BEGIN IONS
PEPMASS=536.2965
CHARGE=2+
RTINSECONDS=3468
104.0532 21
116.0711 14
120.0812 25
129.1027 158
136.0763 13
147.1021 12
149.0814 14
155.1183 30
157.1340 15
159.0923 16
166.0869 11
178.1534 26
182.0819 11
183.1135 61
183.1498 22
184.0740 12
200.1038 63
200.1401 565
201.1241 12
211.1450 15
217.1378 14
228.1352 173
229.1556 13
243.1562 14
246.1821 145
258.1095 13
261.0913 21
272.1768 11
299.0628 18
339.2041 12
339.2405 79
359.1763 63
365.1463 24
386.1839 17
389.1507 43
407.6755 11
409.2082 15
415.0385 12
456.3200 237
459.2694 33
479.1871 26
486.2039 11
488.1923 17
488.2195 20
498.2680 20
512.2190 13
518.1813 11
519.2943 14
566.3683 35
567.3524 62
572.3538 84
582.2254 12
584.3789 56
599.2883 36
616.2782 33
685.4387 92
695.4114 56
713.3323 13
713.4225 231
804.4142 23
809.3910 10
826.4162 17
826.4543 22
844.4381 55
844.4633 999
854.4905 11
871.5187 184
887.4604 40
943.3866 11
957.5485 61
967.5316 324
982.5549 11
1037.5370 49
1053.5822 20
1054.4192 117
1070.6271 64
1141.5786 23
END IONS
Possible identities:
1) NLMEQPIKV - 99%
Mods: none
Formula: C47H82N12O14S
Precursor error: -0.9 ppm
Intensity explained: 61%
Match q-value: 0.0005
Protein: Junction plakoglobin (JUP, P14923)
Location: 5-13
Organism: Homo sapiens
Precursor neutral mass: 1070.578 Da
Stretches of unproven order: K8-V9
Marked peaks:
imm. M 104.0532
internal PI-CO 183.1498
a2+ 200.1401
internal PI 211.1450
b2+ 228.1352
y2-NH3+ 229.1556
y2+ 246.1821
internal EQ 258.1095
internal ME 261.0913
internal QPI 339.2041
internal PIK 339.2405
b3+ 359.1763
internal MEQ 389.1507
y4+ 456.3200
internal MEQP 486.2039
b4+ 488.2195
y5-NH3+ 567.3524
y5+ 584.3789
b5+ 616.2782
y6-H2O+ 695.4114
b6+ 713.3323
y6+ 713.4225
b7-NH3+ 809.3910
b7+ 826.4162
y7-H2O+ 826.4543
y7+ 844.4633
y8+ 957.5485

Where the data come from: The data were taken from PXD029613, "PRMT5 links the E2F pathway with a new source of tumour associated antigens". Sample source (organism): Homo sapiens. Sample conditions: strain: HCT116; material: colon cancer cells. Take into account that no protease digestion was applied to these peptides. The instrument in this experiment was Orbitrap Fusion Lumos.